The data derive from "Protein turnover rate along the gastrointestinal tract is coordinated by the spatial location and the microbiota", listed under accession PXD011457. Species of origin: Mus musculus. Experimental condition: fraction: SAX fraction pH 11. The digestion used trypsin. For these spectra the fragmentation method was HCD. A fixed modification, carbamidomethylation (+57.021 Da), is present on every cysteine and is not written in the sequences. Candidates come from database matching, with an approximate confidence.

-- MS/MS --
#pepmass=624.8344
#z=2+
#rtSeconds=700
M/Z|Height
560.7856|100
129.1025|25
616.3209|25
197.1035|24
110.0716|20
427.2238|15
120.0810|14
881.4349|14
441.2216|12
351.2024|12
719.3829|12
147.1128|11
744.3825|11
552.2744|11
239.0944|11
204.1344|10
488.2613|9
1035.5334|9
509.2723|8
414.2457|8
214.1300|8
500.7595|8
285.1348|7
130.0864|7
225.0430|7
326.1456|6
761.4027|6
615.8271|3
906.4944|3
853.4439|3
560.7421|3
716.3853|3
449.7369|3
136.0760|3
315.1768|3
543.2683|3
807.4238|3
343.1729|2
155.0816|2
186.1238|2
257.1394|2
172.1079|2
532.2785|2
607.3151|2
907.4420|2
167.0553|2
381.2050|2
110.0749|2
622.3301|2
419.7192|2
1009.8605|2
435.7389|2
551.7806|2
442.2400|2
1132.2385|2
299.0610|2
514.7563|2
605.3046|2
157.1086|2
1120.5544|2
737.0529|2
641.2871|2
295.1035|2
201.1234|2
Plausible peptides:
1. GREVYRHFGK (99%)
Modifications: none
Cleavages seen: 8 of 9
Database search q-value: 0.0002
From protein: Large ribosomal subunit protein eL18 (Rpl18, P35980)
Residues: 145-154
Organism: Mus musculus
Observed mass: 1247.654 Da
Labelled peaks: 129.1025 y1-H2O; 616.3209 precursor-NH3 2+; 197.1035 b2-NH3; 110.0716 H immonium; 120.0810 F immonium; 881.4349 b7-NH3; 441.2216 b7-NH3 2+; 351.2024 y3; 147.1128 y1; 744.3825 b6-NH3; 204.1344 y2; 488.2613 y4; 1035.5334 y8; 509.2723 y8-H2O 2+; 414.2457 a4; 214.1300 b2; 285.1348 internal-HF; 130.0864 y1-NH3; 326.1456 b3-NH3; 761.4027 b6; 615.8271 precursor-H2O 2+; 906.4944 y7; 449.7369 b7 2+; 136.0760 Y immonium; 315.1768 a3; 543.2683 b9-NH3 2+; 807.4238 y6; 343.1729 b3; 186.1238 y2-H2O; 257.1394 internal-HF-CO; 381.2050 b6 2+; 551.7806 b9 2+; 442.2400 b4; 514.7563 b8-NH3 2+; 605.3046 b5